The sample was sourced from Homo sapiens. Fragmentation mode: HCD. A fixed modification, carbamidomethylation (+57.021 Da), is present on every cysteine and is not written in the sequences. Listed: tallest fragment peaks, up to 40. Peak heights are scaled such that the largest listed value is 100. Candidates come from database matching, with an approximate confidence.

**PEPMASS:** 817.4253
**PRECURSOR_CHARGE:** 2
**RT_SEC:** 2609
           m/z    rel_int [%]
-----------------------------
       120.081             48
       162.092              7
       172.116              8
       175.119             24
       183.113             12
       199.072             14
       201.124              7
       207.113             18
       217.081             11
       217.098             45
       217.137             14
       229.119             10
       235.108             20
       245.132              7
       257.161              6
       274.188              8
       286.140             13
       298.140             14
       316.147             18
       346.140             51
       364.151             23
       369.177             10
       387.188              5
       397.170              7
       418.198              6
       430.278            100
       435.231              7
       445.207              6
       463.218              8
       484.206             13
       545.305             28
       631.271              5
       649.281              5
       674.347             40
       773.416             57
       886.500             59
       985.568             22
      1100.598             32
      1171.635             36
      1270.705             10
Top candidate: FSEVADVLVEDGVVR, 99%
Modified residues: none
Precursor mass error: +0.1 ppm
Explained intensity: 85%
Bonds covered: 12 of 14
From protein: Dihydropyrimidinase (DPYS, Q14117)
Protein positions: 19-33
Peak assignments: 120.081 immonium F | 175.119 y1 | 199.072 int. SE-H2O | 201.124 int. EV-CO | 207.113 a2 | 217.081 int. SE | 217.098 b2-H2O | 229.119 int. EV | 235.108 b2 | 257.161 y2-NH3 | 274.188 y2 | 286.140 int. VAD | 346.140 b3-H2O | 364.151 b3 | 387.188 int. SEVA | 430.278 y4 | 445.207 b4-H2O | 463.218 b4 | 545.305 y5 | 631.271 b6-H2O | 649.281 b6 | 674.347 y6 | 773.416 y7 | 886.500 y8 | 985.568 y9 | 1100.598 y10 | 1171.635 y11 | 1270.705 y12